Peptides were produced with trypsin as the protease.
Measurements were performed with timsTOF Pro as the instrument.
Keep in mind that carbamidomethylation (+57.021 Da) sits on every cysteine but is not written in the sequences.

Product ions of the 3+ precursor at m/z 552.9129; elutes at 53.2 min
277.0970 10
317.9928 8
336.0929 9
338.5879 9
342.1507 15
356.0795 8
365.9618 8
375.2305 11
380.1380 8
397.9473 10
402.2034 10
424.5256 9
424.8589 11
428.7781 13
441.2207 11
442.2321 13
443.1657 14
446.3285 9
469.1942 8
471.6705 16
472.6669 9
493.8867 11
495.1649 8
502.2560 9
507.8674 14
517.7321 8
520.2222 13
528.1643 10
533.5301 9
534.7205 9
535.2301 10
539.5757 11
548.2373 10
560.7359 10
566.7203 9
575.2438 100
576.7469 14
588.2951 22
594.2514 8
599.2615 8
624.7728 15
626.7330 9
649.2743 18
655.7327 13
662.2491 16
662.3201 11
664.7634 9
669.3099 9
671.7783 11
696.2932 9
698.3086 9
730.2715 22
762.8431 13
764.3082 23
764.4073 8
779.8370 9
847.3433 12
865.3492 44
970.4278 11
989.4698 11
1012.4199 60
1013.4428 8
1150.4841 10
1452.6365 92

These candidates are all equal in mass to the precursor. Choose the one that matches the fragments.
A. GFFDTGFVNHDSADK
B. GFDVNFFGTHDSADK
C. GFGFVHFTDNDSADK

It's C: GFGFVHFTDNDSADK. Matches among the b and y ions: 3 for A, 4 for B and 9 for C.

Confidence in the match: high
Identified fragments: 535.23 is y(5) | 649.27 is y(6) | 764.31 is y(7) | 865.35 is y(8) | 1012.42 is y(9) | 575.24 is y(10)^2 | 624.77 is y(11)^2 | 1452.64 is y(13) | 698.31 is b(13)^2 | 402.20 is y(4)-H2O | 847.34 is y(8)-H2O | 566.72 is y(10)-NH3^2 | 441.22 is int. GFVH